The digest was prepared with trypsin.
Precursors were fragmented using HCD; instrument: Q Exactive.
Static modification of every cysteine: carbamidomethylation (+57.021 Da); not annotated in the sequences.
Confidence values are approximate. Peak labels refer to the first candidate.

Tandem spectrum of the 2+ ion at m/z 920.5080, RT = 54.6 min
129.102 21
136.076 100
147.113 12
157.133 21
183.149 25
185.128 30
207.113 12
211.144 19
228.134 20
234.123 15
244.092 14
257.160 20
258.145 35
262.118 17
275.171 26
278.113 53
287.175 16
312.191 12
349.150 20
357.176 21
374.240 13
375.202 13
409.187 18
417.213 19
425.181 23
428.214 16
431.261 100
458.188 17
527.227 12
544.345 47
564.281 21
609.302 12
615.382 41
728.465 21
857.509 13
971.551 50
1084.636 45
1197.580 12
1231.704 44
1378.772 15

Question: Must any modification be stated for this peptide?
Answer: Yes. To be listed: deamidation on Q9.

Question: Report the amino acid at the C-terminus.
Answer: It is lysine (K).

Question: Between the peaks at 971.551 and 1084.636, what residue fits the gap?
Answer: With a residue mass of 113.084, leucine or isoleucine (L/I) matches the gap of 113.085.

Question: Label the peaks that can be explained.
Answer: 147.11: y1, 275.17: y2, 374.24: y3, 431.26: y4, 544.35: y5, 615.38: y6, 728.47: y7, 857.51: y8, 971.55: y9, 1084.64: y10, 1231.70: y11, 1378.77: y12, 185.13: b2, 609.30: b5, 129.10: y1-H2O, 257.16: y2-H2O, 258.15: y2-NH3, 157.13: a2, 228.13: int(IN), 234.12: int(NF-CO), 244.09: int(NQ[Deamidated]), 262.12: int(NF), 278.11: int(YN), 349.15: int(AYN), 357.18: int(INQ[Deamidated]), 375.20: int(FIN), 409.19: int(NFF), 425.18: int(YNF), 428.21: int(NQ[Deamidated]LA), 136.08: Y immonium

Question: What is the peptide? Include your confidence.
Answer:
  LAYNFFINQ[Deamidated]LAIGVQK [strong, 95%]

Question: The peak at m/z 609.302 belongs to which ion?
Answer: That's b5 at m/z 609.302, in other words the first 5 residues (LAYNF), charge 1+.

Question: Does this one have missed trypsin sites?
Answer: None.

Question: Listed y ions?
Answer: y1, y2, y3, y4, y5, y6, y7, y8, y9, y10, y11 and y12.

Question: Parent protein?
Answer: Fe-S oxidoreductase (COPRO5265_1239, B5Y9U8, Coprothermobacter proteolyticus), residues 78 to 93.